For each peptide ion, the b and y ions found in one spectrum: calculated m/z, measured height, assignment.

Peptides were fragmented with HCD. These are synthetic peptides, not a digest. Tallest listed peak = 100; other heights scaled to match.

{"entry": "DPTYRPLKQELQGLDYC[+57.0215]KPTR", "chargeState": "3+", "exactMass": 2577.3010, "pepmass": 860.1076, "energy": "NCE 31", "masses": [1109.5408, 824.4083, 939.4353, 1237.5994, 373.2194, 1052.5193, 843.4359, 820.4437, 1350.6835, 661.3450, 971.5309, 633.2991, 614.8196, 175.1190, 735.3910, 501.3144, 973.5118, 671.3617, 412.7078, 1183.6179, 763.9017, 314.1347, 675.8453, 619.3033, 877.9572, 555.2740, 213.0870, 1228.6321, 470.2213, 550.2984, 868.4434, 1479.7261, 526.7633], "heights": [100, 66, 61, 51, 46, 27, 27, 23, 20, 19, 19, 19, 17, 17, 14, 13, 13, 12, 11, 11, 11, 11, 11, 10, 10, 9, 9, 8, 7, 7, 7, 6, 6], "ion": ["y9", "y6", "y7", "y10", "y3", "y8", "b7", "b14++", "y11", "y5", "b8", "b5", "b10++", "y1", "b12++", "y4", "y16++", "b11++", "y6++", "y19++", "b13++", "b3", "y11++", "y10++", "b15++", "y9++", "b2", "b10", "y7++", "b9++", "y14++", "y12", "y8++"]}

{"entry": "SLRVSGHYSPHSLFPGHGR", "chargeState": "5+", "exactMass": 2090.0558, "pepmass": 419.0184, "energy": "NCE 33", "masses": [523.2736, 175.1190, 262.1404, 232.1404, 369.1993, 369.2063, 426.2208, 494.2540, 201.1234, 600.3464, 185.1033, 670.3420, 542.7803, 436.8863, 357.2245, 737.4053, 335.6746, 407.8756], "heights": [100, 72, 60, 48, 45, 45, 43, 42, 41, 35, 29, 26, 21, 20, 19, 18, 17, 17], "ion": ["y5", "y1", "y5++", "y2", "y3", "b7++", "y4", "b9++", "b2", "b6", "y3++", "y6", "b10++", "b12+++", "b3", "b7", "y6++", "b11+++"]}

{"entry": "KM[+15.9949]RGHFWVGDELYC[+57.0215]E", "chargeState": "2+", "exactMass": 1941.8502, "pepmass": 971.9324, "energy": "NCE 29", "masses": [308.0911, 471.1544, 736.8588, 818.3904, 680.3168, 1058.5353, 773.3875, 615.7955, 898.4058, 626.3192, 959.4669, 529.7713, 1230.5836, 584.2385, 148.0604, 1170.4772], "heights": [100, 43, 40, 31, 29, 25, 25, 21, 18, 17, 13, 13, 10, 8, 7, 6], "ion": ["y2", "y3", "b12++", "b13++", "b11++", "b8", "b6", "b10++", "b14++", "b5", "b7", "b8++", "b10", "y4", "y1", "y9"]}

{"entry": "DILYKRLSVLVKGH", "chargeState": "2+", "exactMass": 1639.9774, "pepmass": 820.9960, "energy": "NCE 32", "masses": [156.0768, 213.0982, 341.1932, 743.4612, 1428.8937, 229.1183, 1300.7987, 1201.7303, 440.2616, 342.2024, 763.4825, 706.9404, 714.9505, 1485.9152, 789.4617, 601.3688, 650.3984, 553.3456, 1088.6462, 650.9030], "heights": [100, 52, 27, 18, 10, 8, 8, 7, 6, 6, 6, 5, 5, 5, 5, 5, 4, 3, 3, 2], "ion": ["y1", "y2", "y3", "b13++", "b12", "b2", "b11", "b10", "y4", "b3", "y13++", "y12++", "b12++", "b13", "b6", "b10++", "y11++", "y5", "b9", "b11++"]}